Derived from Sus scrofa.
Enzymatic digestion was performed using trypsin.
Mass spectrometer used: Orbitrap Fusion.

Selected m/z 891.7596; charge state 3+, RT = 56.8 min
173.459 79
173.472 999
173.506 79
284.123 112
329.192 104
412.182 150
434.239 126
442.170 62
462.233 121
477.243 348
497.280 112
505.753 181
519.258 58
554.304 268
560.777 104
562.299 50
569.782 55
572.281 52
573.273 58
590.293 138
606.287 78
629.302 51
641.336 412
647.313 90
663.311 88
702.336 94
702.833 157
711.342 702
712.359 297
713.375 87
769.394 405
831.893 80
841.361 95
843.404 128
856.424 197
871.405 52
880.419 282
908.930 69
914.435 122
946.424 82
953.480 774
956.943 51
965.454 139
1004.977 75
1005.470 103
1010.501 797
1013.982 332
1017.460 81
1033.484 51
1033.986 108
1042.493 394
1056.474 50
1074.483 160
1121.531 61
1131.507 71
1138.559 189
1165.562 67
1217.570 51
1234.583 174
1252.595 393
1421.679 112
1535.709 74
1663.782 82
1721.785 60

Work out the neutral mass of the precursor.
The calculation (m/z − 1.00728) × 3 returns 2672.257 Da.

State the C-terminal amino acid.
R, that is, arginine.

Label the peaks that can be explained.
ion	m/z
int. PGE	284.123
y3	329.192
int. PGEQ	412.182
a5	434.239
b5	462.233
y11²⁺	477.243
y5	497.280
y12²⁺	505.753
int. PP(ox)GPPG	519.258
y6	554.304
y13-H2O²⁺	560.777
a6	562.299
y13²⁺	569.782
b6-H2O	572.281
b6	590.293
b7-H2O	629.302
y7	641.336
b7	647.313
y16-H2O²⁺	702.336
y16-NH3²⁺	702.833
y16²⁺	711.342
y9	769.394
y19²⁺	831.893
y10	856.424
y20²⁺	880.419
y21²⁺	908.930
b10	914.435
y11	953.480
y22-NH3²⁺	956.943
y22²⁺	965.454
y23-H2O²⁺	1004.977
y23-NH3²⁺	1005.470
y12	1010.501
y23²⁺	1013.982
y24-H2O²⁺	1033.484
y24-NH3²⁺	1033.986
y24²⁺	1042.493
y13-NH3	1121.531
y13	1138.559
b13	1165.562
b14-H2O	1234.583
b14	1252.595
y16	1421.679
b17	1535.709
b18	1663.782

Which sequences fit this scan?
GFSGLQGPP(ox)GPPGSPGEQGPSGASGPAGPR, probability 0.90

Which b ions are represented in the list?
b5, b6, b7, b10, b13, b14, b17 and b18.

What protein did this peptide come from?
Collagen type I alpha 1 chain (COL1A1, A0A8D2C974), residues 1186 to 1215; it is shared, with other genes numbering 2.